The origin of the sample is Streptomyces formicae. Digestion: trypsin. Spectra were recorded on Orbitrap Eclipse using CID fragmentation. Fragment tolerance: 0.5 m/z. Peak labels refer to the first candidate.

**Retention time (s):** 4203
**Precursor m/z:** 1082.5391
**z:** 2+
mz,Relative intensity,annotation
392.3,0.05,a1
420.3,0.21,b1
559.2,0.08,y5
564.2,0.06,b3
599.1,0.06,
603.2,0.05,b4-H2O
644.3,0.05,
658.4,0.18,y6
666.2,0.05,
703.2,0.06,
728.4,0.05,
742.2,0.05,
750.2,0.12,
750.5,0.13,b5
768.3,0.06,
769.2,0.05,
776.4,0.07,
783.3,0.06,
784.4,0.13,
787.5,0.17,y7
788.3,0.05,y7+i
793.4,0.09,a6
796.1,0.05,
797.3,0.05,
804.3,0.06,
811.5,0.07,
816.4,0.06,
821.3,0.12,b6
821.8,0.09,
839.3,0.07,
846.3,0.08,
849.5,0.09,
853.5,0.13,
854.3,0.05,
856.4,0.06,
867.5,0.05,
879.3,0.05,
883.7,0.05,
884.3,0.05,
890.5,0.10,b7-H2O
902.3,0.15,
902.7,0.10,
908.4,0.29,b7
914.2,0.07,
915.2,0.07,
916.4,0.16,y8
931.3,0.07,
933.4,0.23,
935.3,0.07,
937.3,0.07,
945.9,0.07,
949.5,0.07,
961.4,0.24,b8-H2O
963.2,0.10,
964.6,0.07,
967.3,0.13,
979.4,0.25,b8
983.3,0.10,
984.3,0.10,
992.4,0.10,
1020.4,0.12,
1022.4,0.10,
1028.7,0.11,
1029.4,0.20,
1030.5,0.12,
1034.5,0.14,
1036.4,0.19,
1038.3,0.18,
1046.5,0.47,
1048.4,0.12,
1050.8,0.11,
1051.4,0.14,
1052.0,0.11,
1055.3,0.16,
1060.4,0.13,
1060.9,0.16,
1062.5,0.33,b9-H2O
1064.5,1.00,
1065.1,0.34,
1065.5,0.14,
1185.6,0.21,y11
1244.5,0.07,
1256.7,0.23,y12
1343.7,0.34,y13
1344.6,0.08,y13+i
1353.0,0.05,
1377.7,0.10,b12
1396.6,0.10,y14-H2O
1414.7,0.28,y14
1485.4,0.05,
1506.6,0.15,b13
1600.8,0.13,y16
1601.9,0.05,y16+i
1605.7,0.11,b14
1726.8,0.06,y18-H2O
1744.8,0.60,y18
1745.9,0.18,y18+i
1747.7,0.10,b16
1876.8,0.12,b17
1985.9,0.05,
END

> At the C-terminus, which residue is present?
R, arginine.

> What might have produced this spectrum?
(tmtpro)-DGSGEASATPAEEVAAEIR
Posterior probability: 99%